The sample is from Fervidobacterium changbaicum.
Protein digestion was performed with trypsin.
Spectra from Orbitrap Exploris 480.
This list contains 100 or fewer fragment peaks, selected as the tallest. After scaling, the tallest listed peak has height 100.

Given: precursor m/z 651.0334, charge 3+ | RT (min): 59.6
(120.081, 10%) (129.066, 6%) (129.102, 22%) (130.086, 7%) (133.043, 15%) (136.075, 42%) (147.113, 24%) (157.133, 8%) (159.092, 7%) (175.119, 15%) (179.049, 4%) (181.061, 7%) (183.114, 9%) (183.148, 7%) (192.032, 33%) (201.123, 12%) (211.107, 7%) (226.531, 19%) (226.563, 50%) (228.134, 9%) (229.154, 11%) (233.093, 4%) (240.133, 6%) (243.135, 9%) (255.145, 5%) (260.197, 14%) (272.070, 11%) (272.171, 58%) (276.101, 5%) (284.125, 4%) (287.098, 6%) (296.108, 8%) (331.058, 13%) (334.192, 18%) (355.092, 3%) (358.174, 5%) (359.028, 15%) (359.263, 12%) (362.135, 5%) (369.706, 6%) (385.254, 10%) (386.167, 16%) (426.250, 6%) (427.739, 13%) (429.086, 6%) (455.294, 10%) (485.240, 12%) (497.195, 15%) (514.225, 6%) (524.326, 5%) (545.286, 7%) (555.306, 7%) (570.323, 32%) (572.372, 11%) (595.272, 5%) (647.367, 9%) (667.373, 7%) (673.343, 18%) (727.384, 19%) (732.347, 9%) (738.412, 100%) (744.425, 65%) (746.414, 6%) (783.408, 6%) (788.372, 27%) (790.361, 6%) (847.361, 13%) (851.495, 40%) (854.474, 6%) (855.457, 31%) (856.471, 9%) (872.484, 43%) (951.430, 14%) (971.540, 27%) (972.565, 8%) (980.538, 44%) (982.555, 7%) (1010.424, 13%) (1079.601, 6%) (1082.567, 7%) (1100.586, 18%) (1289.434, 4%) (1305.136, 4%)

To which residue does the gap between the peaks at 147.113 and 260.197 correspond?
Taking the difference yields 113.084, in agreement with leucine or isoleucine (L/I), residue mass 113.084.

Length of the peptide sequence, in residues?
Residue count: 18.

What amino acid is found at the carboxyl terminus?
Lysine (K).

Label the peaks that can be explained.
120.081 b2-H2O++; 129.102 y1-H2O; 130.086 y1-NH3; 147.113 y1; 228.134 int QV; 240.133 b2-NH3; 243.135 int IE; 260.197 y2; 287.098 int GDN; 334.192 b6++; 359.263 y3; 369.706 b7++; 386.167 int GDNV; 426.250 b8++; 427.739 y8-H2O++; 455.294 b4; 570.323 b5; 572.372 y5; 667.373 b6; 727.384 y7-NH3; 738.412 b7; 744.425 y7; 851.495 b8; 854.474 y8-H2O; 855.457 y8-NH3; 872.484 y8; 971.540 y9; 980.538 b9; 1079.601 b10; 1082.567 y10-H2O; 1100.586 y10

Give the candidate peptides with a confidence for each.
KQVVDPAIEVQGDNVVIK
Match probability: 0.99

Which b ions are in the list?
b4, b5, b6, b7, b8, b9 and b10.

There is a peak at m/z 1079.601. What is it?
Ion: b10. m/z: 1079.601. Corresponds to the first 10 residues (KQVVDPAIEV), charge 1+.

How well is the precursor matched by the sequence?
The mass error is -0.1 ppm, as the calculated m/z is 651.0335.